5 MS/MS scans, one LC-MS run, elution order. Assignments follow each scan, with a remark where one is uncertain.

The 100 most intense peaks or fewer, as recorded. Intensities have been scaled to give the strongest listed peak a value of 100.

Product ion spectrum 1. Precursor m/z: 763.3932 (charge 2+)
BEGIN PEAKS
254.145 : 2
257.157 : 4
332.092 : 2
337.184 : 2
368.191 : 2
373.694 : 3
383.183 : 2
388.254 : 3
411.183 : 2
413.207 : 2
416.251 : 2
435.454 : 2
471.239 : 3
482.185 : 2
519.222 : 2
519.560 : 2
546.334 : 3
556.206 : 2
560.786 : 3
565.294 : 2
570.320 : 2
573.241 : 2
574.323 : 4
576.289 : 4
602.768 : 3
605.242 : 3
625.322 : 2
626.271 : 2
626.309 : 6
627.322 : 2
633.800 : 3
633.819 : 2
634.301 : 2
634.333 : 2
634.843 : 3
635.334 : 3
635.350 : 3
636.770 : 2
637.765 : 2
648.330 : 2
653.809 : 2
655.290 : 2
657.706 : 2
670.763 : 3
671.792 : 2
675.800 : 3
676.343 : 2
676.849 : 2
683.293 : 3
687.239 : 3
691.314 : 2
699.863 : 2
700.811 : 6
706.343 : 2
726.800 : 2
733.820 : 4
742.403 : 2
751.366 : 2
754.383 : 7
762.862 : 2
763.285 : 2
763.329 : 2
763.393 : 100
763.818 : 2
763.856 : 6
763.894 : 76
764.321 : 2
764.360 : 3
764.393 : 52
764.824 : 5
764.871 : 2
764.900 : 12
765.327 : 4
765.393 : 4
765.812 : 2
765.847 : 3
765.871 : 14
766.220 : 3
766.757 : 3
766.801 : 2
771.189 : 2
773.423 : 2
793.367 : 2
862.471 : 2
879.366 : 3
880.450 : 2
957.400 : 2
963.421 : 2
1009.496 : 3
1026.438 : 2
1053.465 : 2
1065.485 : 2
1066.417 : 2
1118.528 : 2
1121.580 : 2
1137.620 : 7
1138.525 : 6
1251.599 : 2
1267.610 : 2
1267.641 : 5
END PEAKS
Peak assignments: 388.254 = y3, 1137.620 = y9, 1138.525 = b9, 626.309 = b10^2+, 862.471 = y7-18, 625.322 = y10-17^2+, 754.383 = parent-18^2+
Assignment: MKEEKDYTILQK [0.75]

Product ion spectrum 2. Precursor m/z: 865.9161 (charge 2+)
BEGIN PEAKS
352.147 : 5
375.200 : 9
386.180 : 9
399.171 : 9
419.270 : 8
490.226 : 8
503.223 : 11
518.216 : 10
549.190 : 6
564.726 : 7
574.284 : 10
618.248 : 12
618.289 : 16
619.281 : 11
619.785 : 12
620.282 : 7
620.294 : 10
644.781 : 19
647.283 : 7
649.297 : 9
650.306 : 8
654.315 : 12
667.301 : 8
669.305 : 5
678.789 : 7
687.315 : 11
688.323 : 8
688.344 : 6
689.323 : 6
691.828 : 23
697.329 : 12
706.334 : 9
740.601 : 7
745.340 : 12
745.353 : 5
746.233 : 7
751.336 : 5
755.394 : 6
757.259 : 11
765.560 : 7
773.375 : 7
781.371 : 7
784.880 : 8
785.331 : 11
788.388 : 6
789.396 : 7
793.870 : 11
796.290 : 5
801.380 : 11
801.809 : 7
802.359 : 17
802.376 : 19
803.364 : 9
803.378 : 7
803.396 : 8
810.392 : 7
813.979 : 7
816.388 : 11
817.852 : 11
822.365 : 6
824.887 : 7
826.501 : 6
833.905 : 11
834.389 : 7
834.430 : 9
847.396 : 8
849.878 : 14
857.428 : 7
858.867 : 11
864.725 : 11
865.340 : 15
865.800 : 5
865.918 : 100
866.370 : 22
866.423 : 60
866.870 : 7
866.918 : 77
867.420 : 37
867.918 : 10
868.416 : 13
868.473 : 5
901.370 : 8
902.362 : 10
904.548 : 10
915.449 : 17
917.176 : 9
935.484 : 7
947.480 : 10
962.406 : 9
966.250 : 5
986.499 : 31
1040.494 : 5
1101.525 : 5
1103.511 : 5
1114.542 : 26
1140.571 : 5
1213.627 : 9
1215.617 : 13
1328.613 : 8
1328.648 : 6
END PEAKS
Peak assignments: 574.284 = y5, 688.344 = y6, 802.376 = y7, 915.449 = y8, 986.499 = y9, 1114.542 = y10, 1213.627 = y11, 1328.648 = y12, 745.353 = b7, 816.388 = b8, 803.378 = y7 isotope
Assignment: VM(+15.99)GVDVQALNNQVGDR [0.99]
Precursor error: -13.9 ppm
Residues the ladder does not order: V1-V4, Q12-R16

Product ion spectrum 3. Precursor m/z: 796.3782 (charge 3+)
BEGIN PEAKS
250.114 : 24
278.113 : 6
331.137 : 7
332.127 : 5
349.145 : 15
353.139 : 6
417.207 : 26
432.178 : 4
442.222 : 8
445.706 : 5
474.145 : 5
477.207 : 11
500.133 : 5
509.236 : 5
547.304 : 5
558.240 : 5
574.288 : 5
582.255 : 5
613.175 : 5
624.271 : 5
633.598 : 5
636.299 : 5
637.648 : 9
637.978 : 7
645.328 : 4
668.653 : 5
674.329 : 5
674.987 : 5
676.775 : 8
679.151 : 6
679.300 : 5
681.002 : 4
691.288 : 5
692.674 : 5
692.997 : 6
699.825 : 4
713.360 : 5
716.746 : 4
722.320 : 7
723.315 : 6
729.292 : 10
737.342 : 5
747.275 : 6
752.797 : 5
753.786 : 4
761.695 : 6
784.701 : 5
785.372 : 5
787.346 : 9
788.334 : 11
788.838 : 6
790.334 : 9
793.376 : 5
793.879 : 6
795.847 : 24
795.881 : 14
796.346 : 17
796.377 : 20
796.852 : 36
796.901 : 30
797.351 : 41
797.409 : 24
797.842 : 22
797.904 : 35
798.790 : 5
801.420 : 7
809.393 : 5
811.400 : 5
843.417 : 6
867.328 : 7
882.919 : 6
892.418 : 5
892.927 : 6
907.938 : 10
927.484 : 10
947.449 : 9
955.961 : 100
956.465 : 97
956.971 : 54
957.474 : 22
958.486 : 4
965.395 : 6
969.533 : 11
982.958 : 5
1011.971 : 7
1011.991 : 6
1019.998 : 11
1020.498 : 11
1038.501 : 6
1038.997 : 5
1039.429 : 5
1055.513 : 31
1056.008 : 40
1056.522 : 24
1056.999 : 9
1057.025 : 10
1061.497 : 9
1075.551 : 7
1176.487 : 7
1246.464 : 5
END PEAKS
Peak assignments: 927.484 = y8, 793.376 = y13^2+, 955.961 = y16^2+, 1019.998 = y17^2+, 1055.513 = y18^2+, 278.113 = b2, 349.145 = b3, 477.207 = b4, 788.334 = b13^2+, 947.449 = y16-17^2+, 331.137 = b3-18, 332.127 = b3-17, 722.320 = b12-17^2+, 250.114 = a2, 796.377 = parent^3+, 788.838 = b13^2+ isotope, 793.879 = y13^2+ isotope, 956.465 = y16^2+ isotope, 956.971 = y16^2+ 2nd isotope, 957.474 = y16^2+ 3rd isotope, 1020.498 = y17^2+ isotope, 1056.008 = y18^2+ isotope
Assignment: NYAQPEVLC(+57.02)HTFDTLSNLHK [0.90]
Precursor error: -10.4 ppm
Residues the ladder does not order: N1-Y2, P5-V7, L8-F12, T14-K20

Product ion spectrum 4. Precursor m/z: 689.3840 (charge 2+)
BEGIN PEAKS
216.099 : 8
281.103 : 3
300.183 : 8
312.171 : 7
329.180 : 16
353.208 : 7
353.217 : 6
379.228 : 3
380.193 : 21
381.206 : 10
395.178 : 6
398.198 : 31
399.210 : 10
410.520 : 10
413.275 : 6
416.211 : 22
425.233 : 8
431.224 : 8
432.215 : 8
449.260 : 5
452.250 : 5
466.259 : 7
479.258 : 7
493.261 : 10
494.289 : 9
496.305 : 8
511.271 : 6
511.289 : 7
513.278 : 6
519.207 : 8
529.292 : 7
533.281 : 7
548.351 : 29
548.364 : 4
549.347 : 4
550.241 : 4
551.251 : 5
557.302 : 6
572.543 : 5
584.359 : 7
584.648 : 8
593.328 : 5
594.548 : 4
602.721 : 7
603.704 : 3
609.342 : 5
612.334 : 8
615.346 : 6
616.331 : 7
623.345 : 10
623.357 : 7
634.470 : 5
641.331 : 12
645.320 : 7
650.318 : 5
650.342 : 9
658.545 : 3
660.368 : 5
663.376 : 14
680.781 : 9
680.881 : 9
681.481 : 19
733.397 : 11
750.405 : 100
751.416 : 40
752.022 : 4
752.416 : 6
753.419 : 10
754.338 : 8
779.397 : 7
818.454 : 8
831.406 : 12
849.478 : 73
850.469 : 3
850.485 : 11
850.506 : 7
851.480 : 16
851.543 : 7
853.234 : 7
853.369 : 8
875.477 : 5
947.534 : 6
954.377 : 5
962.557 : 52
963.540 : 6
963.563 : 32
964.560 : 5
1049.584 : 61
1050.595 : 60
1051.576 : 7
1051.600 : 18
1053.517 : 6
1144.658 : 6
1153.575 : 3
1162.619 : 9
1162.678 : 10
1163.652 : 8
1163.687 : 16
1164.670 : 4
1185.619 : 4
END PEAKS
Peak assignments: 548.351 = y4, 663.376 = y5, 750.405 = y6, 849.478 = y7, 962.557 = y8, 1049.584 = y9, 1162.678 = y10, 216.099 = b2, 329.180 = b3, 416.211 = b4, 529.292 = b5, 1144.658 = y10-18, 623.357 = y11-18^2+, 398.198 = b4-18, 511.289 = b5-18, 1185.619 = b11-18, 680.881 = parent-17^2+, 413.275 = int. LSLV, 850.485 = y7 isotope, 963.563 = y8 isotope, 964.560 = y8 2nd isotope, 1050.595 = y9 isotope, 1051.600 = y9 2nd isotope
Assignment: NTLSLVSDFIIR [0.99]
Precursor error: -9.4 ppm
Residues the ladder does not order: N1-T2, F9-R12

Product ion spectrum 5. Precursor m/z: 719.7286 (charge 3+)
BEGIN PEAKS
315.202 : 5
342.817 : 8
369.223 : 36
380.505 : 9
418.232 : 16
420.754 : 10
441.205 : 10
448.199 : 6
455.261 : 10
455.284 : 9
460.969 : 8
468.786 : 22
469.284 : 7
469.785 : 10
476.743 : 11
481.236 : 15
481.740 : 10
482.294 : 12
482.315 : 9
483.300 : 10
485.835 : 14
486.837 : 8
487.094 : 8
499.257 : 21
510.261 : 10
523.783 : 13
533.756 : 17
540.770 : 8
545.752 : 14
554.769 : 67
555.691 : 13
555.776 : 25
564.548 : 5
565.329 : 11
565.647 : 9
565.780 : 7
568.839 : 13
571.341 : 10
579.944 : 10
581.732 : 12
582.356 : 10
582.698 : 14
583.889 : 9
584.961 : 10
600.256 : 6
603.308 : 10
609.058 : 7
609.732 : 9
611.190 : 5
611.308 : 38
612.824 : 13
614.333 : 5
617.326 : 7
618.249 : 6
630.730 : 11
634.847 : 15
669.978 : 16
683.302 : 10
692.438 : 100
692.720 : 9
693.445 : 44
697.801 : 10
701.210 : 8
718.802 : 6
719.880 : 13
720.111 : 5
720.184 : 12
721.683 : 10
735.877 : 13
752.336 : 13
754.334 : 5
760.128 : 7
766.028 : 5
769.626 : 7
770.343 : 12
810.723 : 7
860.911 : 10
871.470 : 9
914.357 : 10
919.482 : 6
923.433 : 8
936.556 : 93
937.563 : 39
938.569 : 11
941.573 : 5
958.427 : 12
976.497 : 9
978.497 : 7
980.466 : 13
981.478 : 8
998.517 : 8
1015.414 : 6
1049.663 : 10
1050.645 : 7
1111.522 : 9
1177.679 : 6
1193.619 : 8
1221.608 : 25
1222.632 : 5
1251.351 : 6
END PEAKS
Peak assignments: 369.223 = y3, 482.315 = y4, 692.438 = y6, 936.556 = y8, 468.786 = y8^2+, 1049.663 = y9, 1177.679 = y10, 683.302 = b6, 770.343 = b7, 980.466 = b9, 554.769 = b10^2+, 1221.608 = b11, 611.308 = b11^2+, 441.205 = b4-18, 752.336 = b7-18, 1193.619 = a11, 455.261 = int. LPFP, 469.284 = y8^2+ isotope, 693.445 = y6 isotope, 937.563 = y8 isotope, 938.569 = y8 2nd isotope
Assignment: FPVDHSSPLQLPFPLLPPR [0.90]
Precursor error: -6.6 ppm
Residues the ladder does not order: F1-S6, P8-L9, P12-F13, P14-L15, P17-R19

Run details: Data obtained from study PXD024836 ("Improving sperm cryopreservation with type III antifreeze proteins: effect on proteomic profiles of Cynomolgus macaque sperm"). Sample conditions: organism: Macaca fascicularis; material: sperm. Proteins were subjected to digestion with trypsin. Instrument of acquisition: timsTOF Pro.